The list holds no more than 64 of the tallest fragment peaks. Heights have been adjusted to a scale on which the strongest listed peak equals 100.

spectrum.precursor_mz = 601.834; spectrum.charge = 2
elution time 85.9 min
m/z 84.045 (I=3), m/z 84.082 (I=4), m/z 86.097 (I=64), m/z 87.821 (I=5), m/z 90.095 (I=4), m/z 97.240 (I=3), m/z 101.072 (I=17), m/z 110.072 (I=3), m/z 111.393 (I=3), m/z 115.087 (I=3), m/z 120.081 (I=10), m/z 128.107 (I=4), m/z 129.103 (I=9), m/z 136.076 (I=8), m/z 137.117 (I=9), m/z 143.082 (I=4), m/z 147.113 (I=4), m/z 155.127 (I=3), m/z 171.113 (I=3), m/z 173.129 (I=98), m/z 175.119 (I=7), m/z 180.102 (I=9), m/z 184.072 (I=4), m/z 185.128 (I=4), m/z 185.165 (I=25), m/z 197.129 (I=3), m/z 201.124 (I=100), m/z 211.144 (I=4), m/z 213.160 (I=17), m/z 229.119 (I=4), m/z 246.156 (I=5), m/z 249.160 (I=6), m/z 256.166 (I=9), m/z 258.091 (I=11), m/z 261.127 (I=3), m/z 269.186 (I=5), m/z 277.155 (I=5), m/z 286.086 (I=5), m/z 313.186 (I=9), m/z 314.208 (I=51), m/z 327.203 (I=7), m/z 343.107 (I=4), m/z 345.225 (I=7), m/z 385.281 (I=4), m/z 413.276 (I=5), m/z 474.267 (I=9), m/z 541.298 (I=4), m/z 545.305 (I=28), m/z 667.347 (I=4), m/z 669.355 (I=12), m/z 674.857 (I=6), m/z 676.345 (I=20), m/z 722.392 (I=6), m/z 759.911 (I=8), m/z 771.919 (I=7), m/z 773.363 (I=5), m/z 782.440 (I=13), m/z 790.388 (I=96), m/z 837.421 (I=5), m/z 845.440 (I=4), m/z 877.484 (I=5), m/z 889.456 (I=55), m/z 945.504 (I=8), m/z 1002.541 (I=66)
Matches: {"TVLVNMAEVAR": "99%"}
Monoisotopic mass: 1201.6489 Da | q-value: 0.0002 | Source protein: Eukaryotic translation initiation factor 5 (eIF5, Q9VXK6) | Residues the ladder does not order: T1-V2
What each peak is:
175.119: y1
246.156: y2
345.225: y3
474.267: y4
545.305: y5
676.345: y6
790.388: y7
889.456: y8
1002.541: y9
201.124: b2
314.208: b3
413.276: b4
773.363: y7-NH3
173.129: a2
385.281: a4
171.113: VA internal
185.165: VL-CO internal
213.160: VL internal
229.119: EV internal
327.203: LVN internal
84.045: E-H2O immonium
86.097: L/I immonium

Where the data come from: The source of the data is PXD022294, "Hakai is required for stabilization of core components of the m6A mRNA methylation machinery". The sample was obtained from Drosophila melanogaster. Protease used: trypsin. Note that the data were acquired on Q Exactive Plus with HCD fragmentation.